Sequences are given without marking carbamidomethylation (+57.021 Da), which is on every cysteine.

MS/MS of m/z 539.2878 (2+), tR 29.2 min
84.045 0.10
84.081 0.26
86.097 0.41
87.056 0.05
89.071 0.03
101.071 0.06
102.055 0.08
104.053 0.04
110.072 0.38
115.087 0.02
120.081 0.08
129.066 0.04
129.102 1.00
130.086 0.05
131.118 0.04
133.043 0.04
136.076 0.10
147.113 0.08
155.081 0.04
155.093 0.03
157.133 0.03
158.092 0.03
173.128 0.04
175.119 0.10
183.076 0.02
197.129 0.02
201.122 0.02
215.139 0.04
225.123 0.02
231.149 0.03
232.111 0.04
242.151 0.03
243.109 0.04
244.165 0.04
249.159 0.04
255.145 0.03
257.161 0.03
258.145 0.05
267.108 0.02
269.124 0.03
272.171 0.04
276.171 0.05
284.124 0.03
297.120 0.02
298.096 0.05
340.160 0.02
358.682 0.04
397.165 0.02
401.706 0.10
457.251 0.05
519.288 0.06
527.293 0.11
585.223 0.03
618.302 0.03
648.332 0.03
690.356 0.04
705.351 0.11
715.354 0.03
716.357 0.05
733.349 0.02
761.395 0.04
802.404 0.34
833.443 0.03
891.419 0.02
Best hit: KTSAYGPPTR
Confidence in the match: 0.98
Modifications: none | Formula: C47H76N14O15 | Monoisotopic mass: 1076.5615 Da | Intensity explained: 26% | Backbone bonds with an ion: 6 of 9 | Neutral mass: 1076.561 Da | Residues whose order the peaks leave open: K1-S3, G6-P7
Fragment ions: immonium K-NH3 84.08, immonium Y 136.08, y1-NH3 158.09, y1 175.12, y5-H2O++ 255.15, y2 276.17, b8++ 401.71, y5 527.29, y6 690.36, b7 705.35, y7 761.40, b8 802.40

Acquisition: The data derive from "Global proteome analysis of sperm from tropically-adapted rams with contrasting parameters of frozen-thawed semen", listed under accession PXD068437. The sample material stems from Ovis aries. Sample details: strain: hair sheep. Protein cleavage by trypsin. The data come from Q Exactive Plus.